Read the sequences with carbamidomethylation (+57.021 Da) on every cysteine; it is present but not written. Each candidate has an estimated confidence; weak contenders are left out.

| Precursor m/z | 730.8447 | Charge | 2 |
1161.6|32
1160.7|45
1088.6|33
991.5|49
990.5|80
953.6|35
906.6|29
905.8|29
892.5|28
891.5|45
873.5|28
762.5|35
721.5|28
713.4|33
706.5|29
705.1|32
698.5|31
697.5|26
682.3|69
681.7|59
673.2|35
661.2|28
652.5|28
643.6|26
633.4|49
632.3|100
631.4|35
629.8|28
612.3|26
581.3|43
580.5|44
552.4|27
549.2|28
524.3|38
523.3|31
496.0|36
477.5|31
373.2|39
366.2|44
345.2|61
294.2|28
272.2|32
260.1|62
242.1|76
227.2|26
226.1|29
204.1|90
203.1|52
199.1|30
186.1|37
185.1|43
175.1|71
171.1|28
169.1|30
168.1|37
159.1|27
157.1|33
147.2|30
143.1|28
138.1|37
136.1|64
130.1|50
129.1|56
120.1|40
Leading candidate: TTGIVETHFT(ph)FK, probability 95%
Mods: phosphorylation on T10
Molecular formula: C64H98N15O22P
Theoretical neutral mass: 1459.6748 Da
Error: +0.0 ppm
Precursor neutral mass: 1459.675 Da
Ions assigned: F immonium (120.1), y(1)-H2O (129.1), y(1) (147.2), a(2) (175.1), b(2)-H2O (185.1), b(2) (203.1), b(3)-H2O (242.1), b(3) (260.1), y(2) (294.2), b(4) (373.2), y(4)-H3PO4 (524.3), y(9)-H3PO4^2+ (552.4), y(10)^2+ (629.8), y(5)-H3PO4 (661.2), precursor-H3PO4^2+ (682.3), y(6)-H3PO4 (762.5), y(7)-H3PO4 (891.5), y(7)-H3PO4 M+1 (892.5), y(8)-H3PO4 (990.5), y(8)-H3PO4 M+1 (991.5), y(8) (1088.6), y(10)-H3PO4 (1160.7), y(10)-H3PO4 M+1 (1161.6)

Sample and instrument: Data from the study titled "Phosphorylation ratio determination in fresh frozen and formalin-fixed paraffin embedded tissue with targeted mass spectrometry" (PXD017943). The sample derives from Homo sapiens. The sample: material: fresh frozen brain tissue; clinical group: normal brain. Tandem mass spectra were obtained on Orbitrap Fusion Lumos. Fragments were measured at unit resolution, so match them within 0.5 m/z.